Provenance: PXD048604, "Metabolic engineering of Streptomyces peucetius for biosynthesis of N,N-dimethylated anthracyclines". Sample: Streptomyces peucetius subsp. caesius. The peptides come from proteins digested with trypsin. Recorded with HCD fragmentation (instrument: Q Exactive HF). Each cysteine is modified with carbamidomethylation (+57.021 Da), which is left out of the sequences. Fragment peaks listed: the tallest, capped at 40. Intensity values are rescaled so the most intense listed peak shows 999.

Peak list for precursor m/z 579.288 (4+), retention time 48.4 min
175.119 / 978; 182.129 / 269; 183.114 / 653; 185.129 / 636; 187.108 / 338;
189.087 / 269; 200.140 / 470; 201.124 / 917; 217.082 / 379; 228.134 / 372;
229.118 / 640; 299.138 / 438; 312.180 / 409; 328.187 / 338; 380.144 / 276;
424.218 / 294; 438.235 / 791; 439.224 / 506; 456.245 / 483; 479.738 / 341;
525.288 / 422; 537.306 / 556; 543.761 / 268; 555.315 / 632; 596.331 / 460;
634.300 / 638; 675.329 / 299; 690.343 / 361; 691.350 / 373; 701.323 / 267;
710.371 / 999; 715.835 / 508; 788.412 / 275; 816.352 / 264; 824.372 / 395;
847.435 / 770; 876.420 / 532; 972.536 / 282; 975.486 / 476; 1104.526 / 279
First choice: QVIDVLSEYYEQHNANVHR 99%
Modified residues: none | Elemental formula: C101H152N30O33 | Calculated monoisotopic mass: 2313.1138 Da | Explained intensity: 75% | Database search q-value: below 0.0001 | Observed mass: 2313.123 Da | Residues the ladder does not order: Q1-V2, I3-D4, L6-E8, N16-V17
Assigned peaks: 175.119 [y1]; 183.114 [LS-H2O internal]; 189.087 [SE-CO internal]; 200.140 [a2]; 201.124 [LS internal]; 217.082 [SE internal]; 228.134 [b2]; 229.118 [ID internal]; 312.180 [y2]; 328.187 [VID internal]; 380.144 [SEY internal]; 424.218 [y7^2]; 438.235 [b4-H2O]; 439.224 [b4-NH3]; 456.245 [b4]; 479.738 [y8-NH3^2]; 525.288 [y4]; 537.306 [b5-H2O]; 543.761 [y9-H2O^2]; 555.315 [b5]; 596.331 [y5]; 634.300 [y10^2]; 710.371 [y6]; 715.835 [y11^2]; 847.435 [y7]; 975.486 [y8]; 1104.526 [y9]